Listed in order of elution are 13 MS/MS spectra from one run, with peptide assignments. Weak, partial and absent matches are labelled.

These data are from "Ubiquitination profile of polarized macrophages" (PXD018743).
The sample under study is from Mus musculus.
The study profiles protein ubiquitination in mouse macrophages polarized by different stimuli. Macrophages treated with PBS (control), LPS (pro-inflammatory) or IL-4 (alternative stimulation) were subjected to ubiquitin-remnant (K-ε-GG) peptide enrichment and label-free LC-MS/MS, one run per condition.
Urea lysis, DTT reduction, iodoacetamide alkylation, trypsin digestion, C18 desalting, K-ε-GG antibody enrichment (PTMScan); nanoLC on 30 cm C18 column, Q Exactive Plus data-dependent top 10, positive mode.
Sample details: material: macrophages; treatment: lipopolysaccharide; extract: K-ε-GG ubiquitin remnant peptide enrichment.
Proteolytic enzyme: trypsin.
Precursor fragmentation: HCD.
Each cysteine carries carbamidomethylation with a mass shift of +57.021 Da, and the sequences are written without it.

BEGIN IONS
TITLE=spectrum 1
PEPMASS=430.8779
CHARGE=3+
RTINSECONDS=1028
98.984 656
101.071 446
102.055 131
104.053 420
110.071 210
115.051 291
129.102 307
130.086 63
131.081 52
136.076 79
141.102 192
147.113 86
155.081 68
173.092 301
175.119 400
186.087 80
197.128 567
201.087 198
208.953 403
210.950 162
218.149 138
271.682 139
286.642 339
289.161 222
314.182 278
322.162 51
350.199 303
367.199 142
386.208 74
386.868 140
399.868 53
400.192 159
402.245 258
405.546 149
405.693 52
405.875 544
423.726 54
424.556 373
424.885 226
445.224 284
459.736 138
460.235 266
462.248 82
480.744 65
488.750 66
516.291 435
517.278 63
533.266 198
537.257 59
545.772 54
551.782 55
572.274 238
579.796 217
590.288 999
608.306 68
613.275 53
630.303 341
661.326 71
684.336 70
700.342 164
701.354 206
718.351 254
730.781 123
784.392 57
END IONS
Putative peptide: K[GG]AMQGAGTQER (probable, 95%)
Calculated mass: 1289.6146 Da
Precursor error: -2.1 ppm
Explained intensity: 35%
From protein: Annexin A7 (Anxa7, Q07076)
Position in protein: 243-253
Observed mass: 1289.612 Da
Interpreted peaks: y5 at 590.29; imm. Q at 101.07; imm. M at 104.05; y1 at 175.12; b5 at 630.30; y5-H2O 2+ at 286.64; b3 at 445.22; b2 at 314.18; y7 at 718.35; y5-H2O at 572.27; y4 at 533.27; y7-H2O at 700.34; imm. E at 102.06; GAG internal at 186.09; y6 at 661.33; b5-NH3 at 613.28; y6-H2O 2+ at 322.16

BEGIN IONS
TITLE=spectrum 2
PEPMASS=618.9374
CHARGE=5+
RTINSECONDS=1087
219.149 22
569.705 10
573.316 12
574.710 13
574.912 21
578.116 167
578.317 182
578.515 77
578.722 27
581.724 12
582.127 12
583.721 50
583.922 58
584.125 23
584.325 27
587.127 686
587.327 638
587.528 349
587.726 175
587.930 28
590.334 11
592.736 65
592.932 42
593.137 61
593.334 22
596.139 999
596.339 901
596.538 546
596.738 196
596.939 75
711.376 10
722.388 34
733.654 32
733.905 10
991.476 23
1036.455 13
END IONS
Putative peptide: unknown
Observed mass: 3089.651 Da

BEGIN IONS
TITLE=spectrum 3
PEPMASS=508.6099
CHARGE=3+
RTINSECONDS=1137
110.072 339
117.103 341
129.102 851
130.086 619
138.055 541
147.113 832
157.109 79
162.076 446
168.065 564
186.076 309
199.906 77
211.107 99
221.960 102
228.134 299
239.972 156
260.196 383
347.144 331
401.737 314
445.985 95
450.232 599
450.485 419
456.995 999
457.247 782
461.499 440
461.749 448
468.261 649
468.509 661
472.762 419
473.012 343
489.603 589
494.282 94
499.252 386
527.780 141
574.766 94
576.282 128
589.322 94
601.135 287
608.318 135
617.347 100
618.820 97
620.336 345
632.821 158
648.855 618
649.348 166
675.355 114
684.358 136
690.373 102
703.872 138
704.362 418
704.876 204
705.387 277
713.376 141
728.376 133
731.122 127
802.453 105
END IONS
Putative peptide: VQK[GG]HDGKDEIIK (probable, 85%); none of these (outside chance, 15%)
Calculated mass: 1522.8104 Da
Precursor error: -1.6 ppm
Explained intensity: 32%
From protein: Cytoplasmic FMR1-interacting protein 1 (Cyfip1, Q7TMB8)
Position in protein: 1186-1197
Observed mass: 1522.808 Da
Interpreted peaks: y1-H2O at 129.10; y1 at 147.11; y1-NH3 at 130.09; y10 2+ at 648.86; y11-NH3 2+ at 704.36; y2 at 260.20; imm. H at 110.07; y7 2+ at 401.74; b2 at 228.13; b10 2+ at 632.82; y9 2+ at 527.78; y11-H2O 2+ at 703.87; b9 2+ at 576.28; y7 at 802.45; y5 at 617.35; b2-NH3 at 211.11; b4-H2O at 589.32

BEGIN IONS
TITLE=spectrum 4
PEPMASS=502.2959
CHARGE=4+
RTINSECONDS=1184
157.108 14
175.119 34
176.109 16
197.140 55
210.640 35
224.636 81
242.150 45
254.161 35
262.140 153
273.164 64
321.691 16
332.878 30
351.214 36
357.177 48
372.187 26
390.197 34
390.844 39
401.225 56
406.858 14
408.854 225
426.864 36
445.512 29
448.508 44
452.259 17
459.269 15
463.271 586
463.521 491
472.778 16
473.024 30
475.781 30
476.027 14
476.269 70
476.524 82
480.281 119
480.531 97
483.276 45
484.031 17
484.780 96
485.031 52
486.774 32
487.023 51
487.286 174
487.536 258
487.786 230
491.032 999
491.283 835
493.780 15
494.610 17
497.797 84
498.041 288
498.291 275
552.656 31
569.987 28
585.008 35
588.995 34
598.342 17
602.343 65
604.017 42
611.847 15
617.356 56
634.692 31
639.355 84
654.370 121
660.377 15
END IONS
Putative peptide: no reliable match
Observed mass: 2005.154 Da

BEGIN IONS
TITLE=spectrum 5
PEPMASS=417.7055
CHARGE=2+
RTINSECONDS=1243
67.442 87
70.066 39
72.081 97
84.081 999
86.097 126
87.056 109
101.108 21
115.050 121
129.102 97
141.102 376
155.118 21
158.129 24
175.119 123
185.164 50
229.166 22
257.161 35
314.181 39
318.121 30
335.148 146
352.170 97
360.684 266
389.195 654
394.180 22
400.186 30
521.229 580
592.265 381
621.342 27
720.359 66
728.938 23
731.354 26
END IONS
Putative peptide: no peptide assigned
Observed mass: 833.396 Da

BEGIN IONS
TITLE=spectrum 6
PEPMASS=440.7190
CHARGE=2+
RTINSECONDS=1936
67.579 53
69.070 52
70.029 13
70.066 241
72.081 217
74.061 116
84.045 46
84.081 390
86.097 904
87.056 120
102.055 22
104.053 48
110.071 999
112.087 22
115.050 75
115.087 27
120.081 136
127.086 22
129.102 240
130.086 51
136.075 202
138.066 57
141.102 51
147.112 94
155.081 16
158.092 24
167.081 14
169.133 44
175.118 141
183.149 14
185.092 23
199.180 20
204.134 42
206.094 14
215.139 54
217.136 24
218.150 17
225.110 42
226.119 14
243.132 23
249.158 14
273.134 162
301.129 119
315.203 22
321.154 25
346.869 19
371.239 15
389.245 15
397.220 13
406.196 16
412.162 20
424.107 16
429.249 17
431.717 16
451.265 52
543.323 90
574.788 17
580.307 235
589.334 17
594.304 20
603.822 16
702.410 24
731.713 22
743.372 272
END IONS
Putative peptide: none found
Observed mass: 879.423 Da

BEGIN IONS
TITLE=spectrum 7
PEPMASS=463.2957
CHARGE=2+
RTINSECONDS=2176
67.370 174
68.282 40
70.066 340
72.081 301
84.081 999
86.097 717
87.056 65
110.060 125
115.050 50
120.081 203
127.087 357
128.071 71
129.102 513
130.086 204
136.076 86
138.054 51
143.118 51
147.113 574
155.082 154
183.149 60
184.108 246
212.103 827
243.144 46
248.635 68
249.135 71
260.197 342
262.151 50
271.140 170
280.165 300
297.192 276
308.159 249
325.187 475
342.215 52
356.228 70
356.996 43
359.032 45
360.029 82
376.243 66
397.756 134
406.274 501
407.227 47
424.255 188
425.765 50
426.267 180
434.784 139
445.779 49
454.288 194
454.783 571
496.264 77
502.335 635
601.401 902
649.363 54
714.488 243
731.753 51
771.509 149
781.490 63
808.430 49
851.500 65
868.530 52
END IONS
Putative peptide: NPVLK[GG]IK (uncertain, 60%); NPLVK[GG]IK (outside chance, 15%); none of these (outside chance, 25%)
Observed mass: 924.577 Da
Interpreted peaks (best match): imm. K-NH3 at 84.08; b2 at 212.10; imm. L/I at 86.10; y3 at 502.34; y1 at 147.11; precursor-NH3 2+ at 454.78; y1-H2O at 129.10; y6 2+ at 406.27; b5-NH3 2+ at 325.19; y2 at 260.20; imm. P at 70.07; imm. V at 72.08; a2 at 184.11; y5 at 714.49; y1-NH3 at 130.09; precursor-H2O 2+ at 454.29; b4 at 424.26; y6-NH3 2+ at 397.76; LK[GG] internal at 356.23; a1 at 87.06; b5-NH3 at 649.36; b4-NH3 at 407.23

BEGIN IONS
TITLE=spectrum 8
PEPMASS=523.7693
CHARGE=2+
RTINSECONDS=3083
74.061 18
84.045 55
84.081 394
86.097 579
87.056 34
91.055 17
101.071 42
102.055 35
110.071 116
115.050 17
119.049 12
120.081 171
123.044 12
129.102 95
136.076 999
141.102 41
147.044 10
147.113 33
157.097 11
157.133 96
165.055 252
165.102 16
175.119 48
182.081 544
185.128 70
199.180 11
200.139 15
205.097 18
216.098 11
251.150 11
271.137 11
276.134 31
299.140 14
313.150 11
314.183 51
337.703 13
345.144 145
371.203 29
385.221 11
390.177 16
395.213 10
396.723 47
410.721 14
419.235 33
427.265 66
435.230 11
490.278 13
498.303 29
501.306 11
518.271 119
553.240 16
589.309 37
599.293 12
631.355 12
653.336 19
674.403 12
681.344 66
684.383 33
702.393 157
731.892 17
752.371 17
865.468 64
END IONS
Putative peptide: unidentified
Observed mass: 1045.524 Da

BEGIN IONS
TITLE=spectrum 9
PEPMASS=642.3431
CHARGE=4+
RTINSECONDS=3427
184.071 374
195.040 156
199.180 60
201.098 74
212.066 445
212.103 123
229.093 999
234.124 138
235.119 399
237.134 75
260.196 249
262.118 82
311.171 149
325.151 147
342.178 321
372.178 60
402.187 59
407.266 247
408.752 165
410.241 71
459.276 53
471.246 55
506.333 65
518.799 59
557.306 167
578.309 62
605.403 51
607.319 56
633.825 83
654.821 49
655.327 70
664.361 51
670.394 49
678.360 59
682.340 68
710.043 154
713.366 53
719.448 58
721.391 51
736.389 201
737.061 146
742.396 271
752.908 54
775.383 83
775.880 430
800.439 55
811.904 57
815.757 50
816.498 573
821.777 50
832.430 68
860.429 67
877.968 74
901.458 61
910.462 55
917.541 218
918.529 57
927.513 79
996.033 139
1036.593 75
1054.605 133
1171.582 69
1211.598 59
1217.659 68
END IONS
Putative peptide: no peptide assigned
Observed mass: 2565.343 Da

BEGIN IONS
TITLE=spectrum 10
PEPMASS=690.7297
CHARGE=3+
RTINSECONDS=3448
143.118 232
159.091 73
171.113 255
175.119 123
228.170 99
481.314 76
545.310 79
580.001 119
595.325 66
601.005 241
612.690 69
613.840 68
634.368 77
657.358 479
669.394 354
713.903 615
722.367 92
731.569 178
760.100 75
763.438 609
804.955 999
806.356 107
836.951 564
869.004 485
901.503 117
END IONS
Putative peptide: GIVKM[Oxidation]VLSGCAIIVRGQPR (probable, 90%)
Calculated mass: 2069.1602 Da
Precursor error: +3.4 ppm
Explained intensity: 79%
From protein: Staphylococcal nuclease domain-containing protein 1 (Snd1, Q78PY7)
Position in protein: 22-40
Observed mass: 2069.167 Da
Interpreted peaks: y15-CH4SO 2+ at 804.96; y13 2+ at 713.90; y14 2+ at 763.44; y15 2+ at 836.95; y12 2+ at 657.36; precursor-CH4SO 3+ at 669.39; b2 at 171.11; y16 3+ at 601.01; a2 at 143.12; y1 at 175.12; b9 at 901.50; VK internal at 228.17; b5 at 545.31; b5-CH4SO at 481.31; y11 2+ at 613.84

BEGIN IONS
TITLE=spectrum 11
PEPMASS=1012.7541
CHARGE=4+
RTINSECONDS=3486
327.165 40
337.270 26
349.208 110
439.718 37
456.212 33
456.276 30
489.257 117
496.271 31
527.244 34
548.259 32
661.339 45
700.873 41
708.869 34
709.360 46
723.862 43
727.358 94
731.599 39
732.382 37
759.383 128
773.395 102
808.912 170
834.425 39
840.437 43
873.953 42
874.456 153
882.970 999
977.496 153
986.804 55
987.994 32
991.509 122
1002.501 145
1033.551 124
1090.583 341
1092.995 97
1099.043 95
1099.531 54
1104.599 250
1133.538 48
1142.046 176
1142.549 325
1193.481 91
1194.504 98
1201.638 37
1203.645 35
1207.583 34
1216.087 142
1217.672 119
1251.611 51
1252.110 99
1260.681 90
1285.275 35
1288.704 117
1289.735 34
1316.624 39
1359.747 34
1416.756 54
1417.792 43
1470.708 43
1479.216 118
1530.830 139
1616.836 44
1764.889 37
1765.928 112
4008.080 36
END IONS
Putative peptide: no reliable match
Observed mass: 4046.987 Da

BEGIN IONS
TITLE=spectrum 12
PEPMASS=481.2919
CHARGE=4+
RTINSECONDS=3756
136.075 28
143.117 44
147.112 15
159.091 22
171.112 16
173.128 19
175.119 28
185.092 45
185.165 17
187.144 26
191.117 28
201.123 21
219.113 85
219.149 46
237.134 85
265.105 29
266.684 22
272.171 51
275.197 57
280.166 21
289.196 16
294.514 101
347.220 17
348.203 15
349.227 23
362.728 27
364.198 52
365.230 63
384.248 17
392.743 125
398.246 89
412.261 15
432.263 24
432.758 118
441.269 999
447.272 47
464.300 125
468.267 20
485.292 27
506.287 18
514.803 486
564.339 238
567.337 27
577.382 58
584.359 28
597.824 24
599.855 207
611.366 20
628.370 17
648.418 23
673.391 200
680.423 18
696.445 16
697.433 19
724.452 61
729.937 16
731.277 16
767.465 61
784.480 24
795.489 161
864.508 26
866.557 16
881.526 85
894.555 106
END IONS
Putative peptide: no reliable match
Observed mass: 1921.138 Da

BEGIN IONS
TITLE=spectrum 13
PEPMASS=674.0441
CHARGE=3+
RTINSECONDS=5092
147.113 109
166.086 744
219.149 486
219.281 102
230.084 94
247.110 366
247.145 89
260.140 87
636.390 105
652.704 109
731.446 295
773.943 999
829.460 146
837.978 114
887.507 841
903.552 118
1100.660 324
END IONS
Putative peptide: no reliable match
Observed mass: 2019.110 Da